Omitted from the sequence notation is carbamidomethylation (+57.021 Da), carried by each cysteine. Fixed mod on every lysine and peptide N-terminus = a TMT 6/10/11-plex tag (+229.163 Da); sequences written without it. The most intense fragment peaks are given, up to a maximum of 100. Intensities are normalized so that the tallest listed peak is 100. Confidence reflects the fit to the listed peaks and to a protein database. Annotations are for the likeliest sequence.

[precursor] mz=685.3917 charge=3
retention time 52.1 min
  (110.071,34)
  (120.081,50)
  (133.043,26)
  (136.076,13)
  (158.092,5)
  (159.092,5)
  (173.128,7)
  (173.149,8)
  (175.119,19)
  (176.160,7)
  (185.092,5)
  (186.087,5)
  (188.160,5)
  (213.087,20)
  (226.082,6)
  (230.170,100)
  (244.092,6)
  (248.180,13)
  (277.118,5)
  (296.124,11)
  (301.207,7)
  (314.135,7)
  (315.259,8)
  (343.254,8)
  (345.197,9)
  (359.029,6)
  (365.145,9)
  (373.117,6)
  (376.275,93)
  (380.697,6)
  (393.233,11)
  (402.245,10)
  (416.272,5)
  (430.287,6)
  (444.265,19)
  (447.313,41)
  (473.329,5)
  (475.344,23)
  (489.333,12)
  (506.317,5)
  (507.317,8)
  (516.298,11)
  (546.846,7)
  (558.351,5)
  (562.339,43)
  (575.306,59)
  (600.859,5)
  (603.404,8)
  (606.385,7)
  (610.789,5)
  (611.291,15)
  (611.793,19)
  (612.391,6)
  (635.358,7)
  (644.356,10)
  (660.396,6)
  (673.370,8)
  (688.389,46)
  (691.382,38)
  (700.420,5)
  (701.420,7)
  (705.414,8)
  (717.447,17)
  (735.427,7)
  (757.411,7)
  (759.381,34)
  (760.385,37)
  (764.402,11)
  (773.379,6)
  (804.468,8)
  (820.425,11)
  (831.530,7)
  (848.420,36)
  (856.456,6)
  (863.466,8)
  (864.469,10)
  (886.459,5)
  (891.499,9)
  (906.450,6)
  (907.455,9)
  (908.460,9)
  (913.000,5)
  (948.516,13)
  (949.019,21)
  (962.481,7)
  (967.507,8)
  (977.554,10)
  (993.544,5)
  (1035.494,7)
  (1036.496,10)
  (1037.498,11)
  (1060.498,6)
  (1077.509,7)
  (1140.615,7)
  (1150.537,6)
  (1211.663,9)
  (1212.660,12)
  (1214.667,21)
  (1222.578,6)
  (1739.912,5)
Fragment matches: 230.17 is cleaved tag | 315.26 is a1 | 343.25 is b1 | 376.28 is y1 | 430.29 is b2 | 489.33 is y4^2 | 546.85 is y5^2 | 856.46 is y11^2 | 962.48 is b7 | 1077.51 is b8
Sequence: LSSQMADDMLKK
Probability: 0.90
Monoisotopic mass: 2053.1520 Da
Precursor error: +0.6 ppm
Intensity explained: 18%
Cleavages seen: 5 of 11
Taxon: Mus musculus
Order taken from the database: S3-D7, M9-K11
Looks chimeric with: DVMICPDTSLEDAK/3 at m/z 684.69, with 444.27 is b2 | 447.31 is y2 | 562.34 is y3 | 575.31 is b3 | 688.39 is b4 | 691.38 is y4 | 804.47 is y5 | 848.42 is b5 | 891.50 is y6 | 1060.50 is b7

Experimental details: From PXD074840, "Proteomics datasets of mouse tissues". Sample: Mus musculus. Tissue lysis in RIPA, acetone precipitation, trypsin digestion, TMT11plex labelling, ZIC-HILIC glycopeptide enrichment; Vanquish Neo nanoLC, Orbitrap Exploris 240, DDA stepped HCD. Sample conditions: strain: C57BL/6N; sex: male and female mixed in TMT set. Protease: trypsin. Acquisition details: instrument Orbitrap Exploris 240, fragmentation HCD.